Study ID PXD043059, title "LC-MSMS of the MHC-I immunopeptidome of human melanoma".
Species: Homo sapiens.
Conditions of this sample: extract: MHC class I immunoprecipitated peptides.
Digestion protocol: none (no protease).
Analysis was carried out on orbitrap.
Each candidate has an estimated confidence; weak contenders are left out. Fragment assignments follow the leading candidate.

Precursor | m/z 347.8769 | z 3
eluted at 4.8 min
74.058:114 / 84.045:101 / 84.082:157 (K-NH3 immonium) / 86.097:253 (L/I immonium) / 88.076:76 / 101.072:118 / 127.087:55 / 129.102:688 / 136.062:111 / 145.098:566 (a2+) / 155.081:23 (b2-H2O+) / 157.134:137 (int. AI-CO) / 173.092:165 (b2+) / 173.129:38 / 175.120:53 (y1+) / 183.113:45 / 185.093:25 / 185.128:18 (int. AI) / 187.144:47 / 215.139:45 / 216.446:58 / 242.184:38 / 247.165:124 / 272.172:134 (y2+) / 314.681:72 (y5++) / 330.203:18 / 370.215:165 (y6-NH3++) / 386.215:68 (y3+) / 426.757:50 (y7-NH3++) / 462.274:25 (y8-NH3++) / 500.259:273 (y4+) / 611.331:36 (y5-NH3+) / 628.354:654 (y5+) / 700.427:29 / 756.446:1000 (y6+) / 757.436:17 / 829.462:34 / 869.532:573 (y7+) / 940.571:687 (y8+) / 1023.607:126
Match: TAIKKNNPR
Probability: 99%
PTMs: none; Formula: C44H80N16O13; Theoretical neutral mass: 1040.6091 Da; Mass error: -0.2 ppm; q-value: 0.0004; Observed mass: 1040.609 Da